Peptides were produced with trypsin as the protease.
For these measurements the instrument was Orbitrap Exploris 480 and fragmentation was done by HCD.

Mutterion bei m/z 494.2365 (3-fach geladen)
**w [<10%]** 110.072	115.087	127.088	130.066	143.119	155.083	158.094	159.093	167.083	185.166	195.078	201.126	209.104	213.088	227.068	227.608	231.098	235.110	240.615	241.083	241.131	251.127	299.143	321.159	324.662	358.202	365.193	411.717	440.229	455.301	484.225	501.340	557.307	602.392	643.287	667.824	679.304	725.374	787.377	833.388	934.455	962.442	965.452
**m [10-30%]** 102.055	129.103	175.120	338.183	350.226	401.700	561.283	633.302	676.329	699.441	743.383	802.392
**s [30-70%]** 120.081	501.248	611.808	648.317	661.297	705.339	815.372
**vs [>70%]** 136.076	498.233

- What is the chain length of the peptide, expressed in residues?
  Number of residues: 11.

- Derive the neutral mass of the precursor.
  M = (m/z − 1.00728) × 3 = 1479.688 Da.

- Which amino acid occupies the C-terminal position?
  Arginine, symbol R.

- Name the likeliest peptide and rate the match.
  EETRYPGFYYR 0.99

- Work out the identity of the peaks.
  102.055	a1+
120.081	immonium F
127.088	int PG-CO
136.076	immonium Y
155.083	int PG
158.094	y1-NH3+
175.120	y1+
231.098	a2+
241.083	b2-H2O+
251.127	y3++
321.159	y2-NH3+
324.662	y4++
338.183	y2+
401.700	y6++
484.225	y3-NH3+
498.233	b4-H2O+
501.248	y3+
561.283	y8++
611.808	y9++
648.317	y4+
661.297	b5-H2O+
676.329	y10++
679.304	b5+
705.339	y5+
802.392	y6+
815.372	b7-H2O+
833.388	b7+
962.442	b8-H2O+
965.452	y7+